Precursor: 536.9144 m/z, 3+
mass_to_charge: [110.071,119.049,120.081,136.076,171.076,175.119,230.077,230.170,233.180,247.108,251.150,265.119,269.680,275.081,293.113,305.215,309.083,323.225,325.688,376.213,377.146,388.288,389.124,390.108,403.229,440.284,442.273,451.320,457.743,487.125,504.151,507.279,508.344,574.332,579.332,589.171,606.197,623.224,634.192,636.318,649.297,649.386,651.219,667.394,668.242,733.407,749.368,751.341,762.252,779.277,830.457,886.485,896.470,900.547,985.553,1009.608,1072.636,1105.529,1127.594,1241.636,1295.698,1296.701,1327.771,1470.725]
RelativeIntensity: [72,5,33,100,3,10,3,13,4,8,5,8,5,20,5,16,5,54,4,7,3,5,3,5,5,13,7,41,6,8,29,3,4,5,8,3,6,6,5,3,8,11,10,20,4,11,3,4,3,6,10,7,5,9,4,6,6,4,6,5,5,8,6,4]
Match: NC(cam)NDFQYESK(tmtpro) [99%]
Modified residues: carbamidomethylation on C2 and a TMTpro tag on K10 | Error: +0.2 ppm | Cleavages seen: 8 of 9 | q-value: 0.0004 | Protein: 14-3-3 protein eta (Ywhah, P68511) | Residues: 111-120 | Protein's organism: Rattus norvegicus | Measured neutral mass: 1607.721 Da | Order not fixed by the main ion series: N1-C2
Annotation:
120.081  Imm-F
136.076  Imm-Y
230.077  int(ND)
265.119  int(YE-CO)
269.680  y2++
275.081  b2
293.113  int(YE)
305.215  whole tag
325.688  y3-NH3++
377.146  int(NDF)
389.124  b3
390.108  int(C(cam)ND)
451.320  y1
487.125  b4-NH3
504.151  b4
623.224  a5
634.192  b5-NH3
649.386  y3-H2O
651.219  b5
667.394  y3
762.252  b6-NH3
779.277  b6
830.457  y4

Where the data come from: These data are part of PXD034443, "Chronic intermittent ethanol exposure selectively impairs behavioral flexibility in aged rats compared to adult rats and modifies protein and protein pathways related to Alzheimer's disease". The specimen is from Rattus norvegicus. Hippocampus homogenized in 8 M urea/HEPES by sonication, reduced with TCEP, alkylated with iodoacetamide, trypsin digested; TMTpro labelled, fractionated, phosphopeptides enriched for phospho runs; analysed on Q Exactive HF. Experimental condition: material: hippocampus; time: young adult (8 weeks old at start); tmt mix: ethanol gavage and water gavage rats; fraction: 7. Protein digestion was performed with trypsin. For these measurements the instrument was Q Exactive HF.